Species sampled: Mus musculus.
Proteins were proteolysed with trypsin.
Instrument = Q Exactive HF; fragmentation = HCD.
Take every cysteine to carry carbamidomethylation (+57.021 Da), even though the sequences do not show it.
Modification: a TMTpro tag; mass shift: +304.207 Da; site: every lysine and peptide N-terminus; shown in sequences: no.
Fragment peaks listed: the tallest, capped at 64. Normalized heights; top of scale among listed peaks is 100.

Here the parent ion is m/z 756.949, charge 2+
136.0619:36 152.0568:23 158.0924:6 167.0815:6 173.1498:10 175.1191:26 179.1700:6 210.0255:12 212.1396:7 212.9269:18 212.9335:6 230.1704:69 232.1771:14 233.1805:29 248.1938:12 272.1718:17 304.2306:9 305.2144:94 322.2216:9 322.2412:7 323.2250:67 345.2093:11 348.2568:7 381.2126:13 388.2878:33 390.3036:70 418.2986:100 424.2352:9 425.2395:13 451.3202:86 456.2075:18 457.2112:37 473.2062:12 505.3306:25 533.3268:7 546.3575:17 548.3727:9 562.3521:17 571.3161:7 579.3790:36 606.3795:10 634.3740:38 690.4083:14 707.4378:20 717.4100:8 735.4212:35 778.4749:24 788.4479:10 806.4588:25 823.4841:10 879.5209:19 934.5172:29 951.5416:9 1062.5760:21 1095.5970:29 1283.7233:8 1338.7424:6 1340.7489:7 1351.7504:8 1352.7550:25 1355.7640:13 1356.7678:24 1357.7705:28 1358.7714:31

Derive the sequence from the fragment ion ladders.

In neutral form, the 2+ precursor at m/z 756.949 has a mass of 1511.883 Da.

The y-ion series, read from the C-terminus, with a start of 19.018 (water plus a proton):
y1 451.3202: +432.3024 = K(+304.21)
y2 579.3790: +128.0588 = Q
y3 707.4378: +128.0588 = Q
y4 778.4749: +71.0371 = A
y5 879.5209: +101.0460 = T
y7 1095.5970: +216.0761 = possibly D + T, or E + S
Going from the last y ion to the whole peptide (MH+): 417.29 = L/I with the terminal +304.21

b ions: N-terminus first, starting mass one proton (1.007):
b1 418.2986: +417.2913 = L/I with the terminal +304.21
b2 505.3306: +87.0320 = S
b3 634.3740: +129.0434 = E
b4 735.4212: +101.0472 = T
b5 806.4588: +71.0376 = A
b6 934.5172: +128.0584 = Q
b7 1062.5760: +128.0588 = Q
From the final b ion to the full peptide (MH+, water subtracted): 432.30 = K(+304.21)

ISETAQQK matches; calculated mass 1511.880 Da. These steps cannot tell L from I.

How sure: firm
Labelled peaks:
- whole tag, 305.2144
- a1, 390.3036
- b1, 418.2986
- y1, 451.3202
- b2, 505.3306
- y2-NH3, 562.3521
- y2, 579.3790
- a3, 606.3795
- b3, 634.3740
- y3-NH3, 690.4083
- y3, 707.4378
- b4-H2O, 717.4100
- b4, 735.4212
- y4, 778.4749
- b5-H2O, 788.4479
- b5, 806.4588
- y5, 879.5209
- b6, 934.5172
- b7, 1062.5760
- y7, 1095.5970